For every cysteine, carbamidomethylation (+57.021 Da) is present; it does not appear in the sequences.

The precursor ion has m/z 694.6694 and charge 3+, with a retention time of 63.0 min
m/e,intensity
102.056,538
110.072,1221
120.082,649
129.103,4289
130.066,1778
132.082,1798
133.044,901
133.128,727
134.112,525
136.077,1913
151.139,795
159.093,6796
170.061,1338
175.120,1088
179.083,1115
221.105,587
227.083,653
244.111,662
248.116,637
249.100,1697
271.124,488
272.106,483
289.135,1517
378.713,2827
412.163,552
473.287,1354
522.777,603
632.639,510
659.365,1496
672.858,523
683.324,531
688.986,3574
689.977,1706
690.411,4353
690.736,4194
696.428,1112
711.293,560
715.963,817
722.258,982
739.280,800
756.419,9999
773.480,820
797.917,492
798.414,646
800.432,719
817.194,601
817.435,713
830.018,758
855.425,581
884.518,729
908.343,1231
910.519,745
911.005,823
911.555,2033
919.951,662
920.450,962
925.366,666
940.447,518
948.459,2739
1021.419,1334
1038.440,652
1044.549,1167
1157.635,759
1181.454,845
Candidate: WGEDNHWICKPWNLAR, confident
Monoisotopic mass: 2080.9690 Da
Matched intensity: 54%
Bonds covered: 12 of 15
From protein: Tubulin--tyrosine ligase-like protein 12 (TTLL12, Q14166)
Measured neutral mass: 2080.986 Da
Matched peaks:
- imm(E), 102.06
- imm(H), 110.07
- imm(C(cam)), 133.04
- imm(W), 159.09
- y(1), 175.12
- b(2), 244.11
- internal CK, 289.14
- y(6)++, 378.71
- y(4), 473.29
- y(8)++, 522.78
- y(15)+++, 632.64
- y(5), 659.37
- precursor-NH3+++, 688.99
- a(6), 711.29
- b(6)-NH3, 722.26
- b(6), 739.28
- y(6), 756.42
- y(12)++, 797.92
- y(12)++ isotope, 798.41
- y(13)++, 855.43
- y(7), 884.52
- b(7)-NH3, 908.34
- y(14)++, 919.95
- y(14)++ isotope, 920.45
- b(7), 925.37
- y(15)++, 948.46
- b(8)-NH3, 1021.42
- b(8), 1038.44
- y(8), 1044.55
- y(9), 1157.64
- b(9)-NH3, 1181.45

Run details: The material is from Homo sapiens. Sample conditions: extract: whole proteome; method: triplex SILAC (light/medium/heavy), basic reversed-phase fractionation, Q Exactive; silac mix: light DMSO, medium lenalidomide 1 uM, heavy lenalidomide 10 uM; fraction: 23. Proteins were cut into peptides with trypsin. The fragments were produced by HCD.